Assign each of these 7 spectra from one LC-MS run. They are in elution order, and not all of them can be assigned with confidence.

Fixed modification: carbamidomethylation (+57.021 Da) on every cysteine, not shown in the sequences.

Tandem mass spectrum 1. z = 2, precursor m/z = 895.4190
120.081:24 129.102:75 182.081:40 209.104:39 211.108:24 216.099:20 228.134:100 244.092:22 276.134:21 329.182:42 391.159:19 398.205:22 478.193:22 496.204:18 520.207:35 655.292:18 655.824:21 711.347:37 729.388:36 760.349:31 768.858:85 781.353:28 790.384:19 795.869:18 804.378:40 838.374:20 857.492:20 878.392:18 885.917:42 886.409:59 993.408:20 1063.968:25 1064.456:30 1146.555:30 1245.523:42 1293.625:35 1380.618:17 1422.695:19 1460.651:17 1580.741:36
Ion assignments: 182.08 y1 +Y | 496.20 y4 +QDA | 1245.52 y10 | 1460.65 y12 +SK | 781.35 y13++ +T | 838.37 y14++ +N | 228.13 b2 +IN | 329.18 b3 +T | 729.39 b7 | 857.49 b8 +K | 1146.56 b10 +CE | 1293.63 b11 +F | 711.35 b12++ +Q | 768.86 b13++ +D | 804.38 b14++ +A | 478.19 y4-H2O | 211.11 b2-NH3 | 398.21 b4-H2O | 760.35 b13-NH3++ | 795.87 b14-NH3++ | 885.92 parent-H2O++ | 886.41 parent-NH3++ | 216.10 int. NT | 244.09 int. QD | 276.13 int. FQ | 391.16 int. FQD | 520.21 int. EFQD | 120.08 imm. F
Putative peptide: INTSKGQKCEFQDAY isolated at M+1 (confidence 99%)

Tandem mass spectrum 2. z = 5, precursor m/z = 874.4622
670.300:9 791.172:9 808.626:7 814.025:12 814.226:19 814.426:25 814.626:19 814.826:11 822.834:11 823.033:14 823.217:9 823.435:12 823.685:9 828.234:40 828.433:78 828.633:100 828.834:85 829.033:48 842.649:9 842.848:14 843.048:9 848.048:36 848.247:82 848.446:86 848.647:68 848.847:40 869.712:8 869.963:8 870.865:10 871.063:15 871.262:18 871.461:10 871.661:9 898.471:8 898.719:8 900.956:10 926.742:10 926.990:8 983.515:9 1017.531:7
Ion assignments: 848.65 y36^5 | 900.96 b16++ | 870.87 parent-NH3^5 | 848.85 y36^5 iso1 | 871.06 parent-NH3^5 iso1 | 871.26 parent-NH3^5 iso2 | 871.46 parent-NH3^5 iso3
Putative peptide: AGFQRKAVVVCPKDEDYKQRTQKKAEVEGKDLPEHAVL isolated at M+1 (confidence 15%); AGFQRKAVVVCPKDEDYKQRTQ[+0.9840]KKAEVEGKDLPEHAVL (confidence 15%); AGFQRKAVVVCPKDEDYKQ[+0.9840]RTQKKAEVEGKDLPEHAVL (confidence 15%); AGFQ[+0.9840]RKAVVVCPKDEDYKQRTQKKAEVEGKDLPEHAVL (confidence 5%)

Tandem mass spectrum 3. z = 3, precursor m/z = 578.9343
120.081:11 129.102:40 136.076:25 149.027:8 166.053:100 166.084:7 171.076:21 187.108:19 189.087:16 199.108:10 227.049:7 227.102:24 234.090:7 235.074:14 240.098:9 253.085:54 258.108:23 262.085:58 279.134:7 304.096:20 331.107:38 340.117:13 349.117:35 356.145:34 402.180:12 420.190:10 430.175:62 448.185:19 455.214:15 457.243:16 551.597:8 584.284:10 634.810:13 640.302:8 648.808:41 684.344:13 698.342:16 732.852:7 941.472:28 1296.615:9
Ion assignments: 166.05 y1 +M[+15.9949] | 253.09 y2 +S | 340.12 y3 +S | 941.47 b8 | 584.28 b10++ +PE | 1296.62 b11 +E | 648.81 b11++ | 698.34 b12++ +V | 189.09 y2-CH4SO | 235.07 y2-H2O | 732.85 b13-H2O++ | 356.15 int. PEE | 455.21 int. PEEV | 120.08 imm. F | 136.08 imm. Y
Putative peptide: KGETKSFYPEEVSSM[+15.9949] (confidence 90%)

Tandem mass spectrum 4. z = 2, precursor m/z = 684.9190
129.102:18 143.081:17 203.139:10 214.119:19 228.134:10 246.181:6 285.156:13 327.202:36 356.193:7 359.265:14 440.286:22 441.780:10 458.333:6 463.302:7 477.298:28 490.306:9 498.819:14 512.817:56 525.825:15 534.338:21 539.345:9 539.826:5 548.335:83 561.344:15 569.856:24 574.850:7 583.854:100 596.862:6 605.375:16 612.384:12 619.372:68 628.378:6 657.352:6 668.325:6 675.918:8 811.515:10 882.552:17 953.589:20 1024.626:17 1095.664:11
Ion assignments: 203.14 y2 +AL | 612.38 b5 | 811.52 b7 +KA | 882.55 b8 +A | 441.78 b8++ | 953.59 b9 +A | 477.30 b9++ | 1024.63 b10 +A | 512.82 b10++ | 1095.66 b11 +A | 548.34 b11++ | 583.85 b12++ +A | 619.37 b13++ +A | 327.20 y4-H2O | 539.83 b11-NH3++ | 574.85 b12-H2O++ | 675.92 parent-H2O++ | 143.08 int. AA | 214.12 int. AAA | 285.16 int. AAAA
Putative peptide: KLRVDKAAAAAAAL (confidence 99%)

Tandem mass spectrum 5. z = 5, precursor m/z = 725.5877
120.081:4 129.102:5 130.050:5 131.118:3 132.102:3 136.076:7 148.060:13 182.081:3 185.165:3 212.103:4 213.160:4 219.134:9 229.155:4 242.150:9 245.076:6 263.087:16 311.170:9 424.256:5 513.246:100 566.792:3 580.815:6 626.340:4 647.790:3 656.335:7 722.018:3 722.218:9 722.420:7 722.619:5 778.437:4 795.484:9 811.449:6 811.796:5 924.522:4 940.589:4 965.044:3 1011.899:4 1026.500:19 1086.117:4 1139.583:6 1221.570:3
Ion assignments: 148.06 y1 +E | 263.09 y2 +D | 242.15 b2 +IQ | 778.44 b20+++ | 1011.90 b27+++ | 130.05 y1-H2O | 245.08 y2-H2O | 120.08 imm. F | 136.08 imm. Y
Putative peptide: IQQATTVKNKDIRKFLDGIYVSEKGTVQQADE isolated at M+1 (confidence 55%)

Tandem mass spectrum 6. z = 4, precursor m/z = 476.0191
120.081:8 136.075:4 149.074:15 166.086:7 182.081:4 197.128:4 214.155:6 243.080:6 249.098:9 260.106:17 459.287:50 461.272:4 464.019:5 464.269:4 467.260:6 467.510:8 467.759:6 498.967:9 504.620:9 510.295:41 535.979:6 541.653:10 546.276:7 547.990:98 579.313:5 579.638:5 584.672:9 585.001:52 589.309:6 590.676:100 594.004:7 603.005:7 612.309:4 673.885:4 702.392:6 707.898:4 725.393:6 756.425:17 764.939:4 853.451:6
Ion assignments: 166.09 y1 +F | 459.29 y7++ | 764.94 y12++ | 510.30 y12+++ | 547.99 y13+++ +L | 590.68 y14+++ +Q | 260.11 b2 +MQ | 707.90 y11-NH3++ | 756.43 y12-NH3++ | 243.08 b2-NH3 | 612.31 int. PTRQE | 725.39 int. PTRQEI | 120.08 imm. F
Putative peptide: MQLPTRQEIRVRNLF (confidence 90%)

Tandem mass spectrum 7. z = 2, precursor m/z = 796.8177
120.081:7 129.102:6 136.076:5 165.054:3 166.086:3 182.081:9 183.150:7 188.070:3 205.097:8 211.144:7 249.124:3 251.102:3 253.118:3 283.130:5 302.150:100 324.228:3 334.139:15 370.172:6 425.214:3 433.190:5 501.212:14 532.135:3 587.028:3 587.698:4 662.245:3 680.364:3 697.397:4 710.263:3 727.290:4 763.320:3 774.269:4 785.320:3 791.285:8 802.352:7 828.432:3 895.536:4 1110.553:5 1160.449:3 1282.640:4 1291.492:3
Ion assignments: 205.10 y1 +W | 302.15 y2 +P | 433.19 y3 +M | 802.35 y7 | 662.25 b6 | 791.29 b7 +E | 1160.45 b11 | 1291.49 b12 +M | 785.32 y7-NH3 | 532.14 b5-NH3 | 727.29 b7-CH4SO | 370.17 int. PSAN | 501.21 int. PSANM
Putative peptide: N[+0.9840]GDNM[+15.9949]LEPSANMPW (confidence 45%); NGDN[+0.9840]M[+15.9949]LEPSANMPW (confidence 30%)
The peaks do not settle the modification site.

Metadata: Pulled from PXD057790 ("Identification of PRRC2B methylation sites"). Sample: Homo sapiens. Sample details: strain: HEK 293T; extract: chymotrypsin digest. The sample was digested using chymotrypsin. How were the spectra acquired? On Q Exactive, using HCD.